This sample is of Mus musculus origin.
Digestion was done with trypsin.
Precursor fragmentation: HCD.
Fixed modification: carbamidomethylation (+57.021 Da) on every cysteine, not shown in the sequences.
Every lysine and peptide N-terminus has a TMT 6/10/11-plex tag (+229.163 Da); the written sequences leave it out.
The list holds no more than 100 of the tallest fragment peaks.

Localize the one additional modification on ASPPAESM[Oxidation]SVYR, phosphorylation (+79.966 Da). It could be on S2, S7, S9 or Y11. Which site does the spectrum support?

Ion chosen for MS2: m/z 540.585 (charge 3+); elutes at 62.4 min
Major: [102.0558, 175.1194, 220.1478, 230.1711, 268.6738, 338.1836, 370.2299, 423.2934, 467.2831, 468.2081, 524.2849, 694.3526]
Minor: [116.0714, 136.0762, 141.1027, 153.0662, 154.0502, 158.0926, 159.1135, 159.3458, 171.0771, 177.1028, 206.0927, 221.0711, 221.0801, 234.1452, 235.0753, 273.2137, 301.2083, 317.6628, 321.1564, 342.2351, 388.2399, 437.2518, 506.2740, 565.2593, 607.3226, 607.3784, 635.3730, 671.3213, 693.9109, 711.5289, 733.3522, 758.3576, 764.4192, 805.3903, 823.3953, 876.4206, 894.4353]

Modified at S2: AS[Phospho]PPAESM[Oxidation]SVYR. b2 at 468.2081, b3 at 565.2593 and b5 at 733.3522 will fit S2 but will not fit S7. A modification at S2 accounts for b2 at 468.2081, y4 at 524.2849 and b3 at 565.2593, whereas one at S9 does not. The ions y2 at 338.1836, b2 at 468.2081 and y4 at 524.2849 fit S2 and not Y11.

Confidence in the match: 0.99
Annotation: 175.1194 y1; 338.1836 y2; 437.2518 y3; 524.2849 y4; 671.3213 y5; 758.3576 y6; 301.2083 b1; 468.2081 b2; 565.2593 b3; 733.3522 b5; 158.0926 y1-NH3; 321.1564 y2-NH3; 506.2740 y4-H2O; 607.3226 y5-CH4SO; 694.3526 y6-CH4SO; 823.3953 y7-CH4SO; 894.4353 y8-CH4SO; 370.2299 b2-H3PO4; 467.2831 b3-H3PO4; 635.3730 b5-H3PO4; 764.4192 b6-H3PO4; 273.2137 a1; 235.0753 int. SM[Oxidation]; 102.0558 imm(E); 136.0762 imm(Y); 230.1711 whole tag